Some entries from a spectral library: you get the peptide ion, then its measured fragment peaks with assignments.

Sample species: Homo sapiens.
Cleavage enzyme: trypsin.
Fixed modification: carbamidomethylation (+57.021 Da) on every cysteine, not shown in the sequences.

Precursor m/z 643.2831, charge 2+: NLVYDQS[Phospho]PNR
959.367;100 [y7+]
1285.469;92
1058.431;70 [y8+]
1186.490;60
796.300;51 [y6+]
861.385;34 [y7-H3PO4+]
327.204;34 [b3+]
960.454;29 [y8-H3PO4+]
386.218;21 [y3+]
698.315;21
1266.490;20
1284.561;17
1284.533;15
585.243;14
681.276;14 [y5+]
529.722;12 [y8++]
1058.479;12
583.311;12
626.262;11
579.247;10
942.334;10 [y7-NH3+]
635.272;10
961.353;10
861.417;9
664.245;9 [y5-NH3+]
446.237;8
843.382;8
969.358;8
887.450;7
543.779;7
542.766;7
1059.451;7
553.209;7 [y4+]
594.793;6
474.152;6
634.734;6
605.296;6 [b5+]
265.154;6
356.267;6
471.180;6 [y7-H2O++]
941.347;6 [y7-H2O+]
493.692;6
504.170;6
819.358;6
583.725;5
630.297;5
586.264;5 [y9++]
710.301;5
502.227;5
514.641;5
863.369;5
473.660;5
480.732;5 [y8-H3PO4++]
959.405;5
463.698;5
542.262;5
480.183;5 [y7++]
576.238;5
1046.295;5
617.748;5
802.354;5
622.134;5
741.795;5
783.281;5
Confidence in the match: secure, 99%